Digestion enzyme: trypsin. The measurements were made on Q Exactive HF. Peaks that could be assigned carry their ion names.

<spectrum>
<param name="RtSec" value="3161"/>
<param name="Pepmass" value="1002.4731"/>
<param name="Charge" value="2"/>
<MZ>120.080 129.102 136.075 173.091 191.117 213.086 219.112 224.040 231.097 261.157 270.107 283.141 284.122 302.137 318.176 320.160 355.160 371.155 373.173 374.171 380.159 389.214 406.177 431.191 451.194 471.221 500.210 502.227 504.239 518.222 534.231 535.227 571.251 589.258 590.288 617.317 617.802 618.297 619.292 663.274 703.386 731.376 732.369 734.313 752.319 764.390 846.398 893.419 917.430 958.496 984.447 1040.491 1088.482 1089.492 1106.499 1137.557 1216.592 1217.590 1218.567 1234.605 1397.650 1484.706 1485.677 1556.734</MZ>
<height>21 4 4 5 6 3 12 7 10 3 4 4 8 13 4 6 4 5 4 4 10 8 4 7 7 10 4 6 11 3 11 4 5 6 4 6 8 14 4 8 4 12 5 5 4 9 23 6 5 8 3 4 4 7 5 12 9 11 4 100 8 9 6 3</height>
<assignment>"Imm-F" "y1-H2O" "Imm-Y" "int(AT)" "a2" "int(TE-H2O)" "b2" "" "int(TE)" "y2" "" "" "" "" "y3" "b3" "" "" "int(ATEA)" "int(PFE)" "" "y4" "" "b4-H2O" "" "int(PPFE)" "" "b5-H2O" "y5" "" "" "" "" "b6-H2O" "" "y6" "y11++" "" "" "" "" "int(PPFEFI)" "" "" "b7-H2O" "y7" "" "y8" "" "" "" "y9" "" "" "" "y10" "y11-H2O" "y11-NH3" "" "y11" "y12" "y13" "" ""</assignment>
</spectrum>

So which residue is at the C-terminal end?
Residue: lysine (K).

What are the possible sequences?
FATEASYPPFEFIDAGNK
Probability: 0.99

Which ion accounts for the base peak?
Ion: y11. m/z: 1234.605. Corresponds to the last 11 residues (PPFEFIDAGNK), charge 1+.

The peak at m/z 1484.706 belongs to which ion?
Identity of m/z 1484.706: y13 - the last 13 residues (SYPPFEFIDAGNK), charge 1+.

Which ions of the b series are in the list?
b2 and b3.

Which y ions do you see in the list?
y2, y3, y4, y5, y6, y7, y8, y9, y10, y11, y12 and y13.